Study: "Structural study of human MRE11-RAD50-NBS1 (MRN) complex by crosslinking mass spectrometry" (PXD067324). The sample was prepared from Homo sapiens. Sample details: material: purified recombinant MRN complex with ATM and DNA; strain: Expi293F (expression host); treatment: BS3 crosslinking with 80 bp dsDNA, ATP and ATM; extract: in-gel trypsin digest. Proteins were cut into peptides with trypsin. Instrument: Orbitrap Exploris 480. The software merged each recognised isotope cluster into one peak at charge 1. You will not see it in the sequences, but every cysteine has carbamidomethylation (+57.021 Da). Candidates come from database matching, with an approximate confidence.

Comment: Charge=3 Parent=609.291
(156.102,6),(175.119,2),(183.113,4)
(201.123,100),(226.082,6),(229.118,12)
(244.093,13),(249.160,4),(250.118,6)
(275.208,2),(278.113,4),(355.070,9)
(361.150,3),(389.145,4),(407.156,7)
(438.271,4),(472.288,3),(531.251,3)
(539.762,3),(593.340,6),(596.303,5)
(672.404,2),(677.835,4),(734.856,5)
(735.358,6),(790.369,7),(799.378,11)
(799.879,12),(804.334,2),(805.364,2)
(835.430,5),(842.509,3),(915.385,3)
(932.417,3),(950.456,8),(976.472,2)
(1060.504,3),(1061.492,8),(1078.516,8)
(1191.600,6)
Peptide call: DIENYIQDGKD[Dehydrated]DYKK
Chance of being right: 0.40
Runners-up: DIENYIQDGKDD[Dehydrated]YKK - 0.40; DIENYIQD[Dehydrated]GKDDYKK - 0.05
Source protein: DNA repair protein RAD50 (RAD50, Q92878) | Position in protein: 960-974 | Species: Homo sapiens
Matched peaks, assuming the first: 201.123 a2, 244.093 int. EN, 229.118 b2, 799.879 y13 2+ M+1, 799.378 y13 2+, 1078.516 y9, 1061.492 y9-NH3, 950.456 y8, 407.156 int. ENY, 790.369 y13-H2O 2+, 1191.600 y10, 250.118 int. NY-CO, 735.358 y12 2+ M+1, 226.082 int. EN-H2O, 835.430 y7, 596.303 y10 2+, 734.856 y12 2+, 677.835 y11 2+, 389.145 int. ENY-H2O, 438.271 y3, 278.113 int. NY, 531.251 y9-NH3 2+, 1060.504 y9-H2O, 539.762 y9 2+, 275.208 y2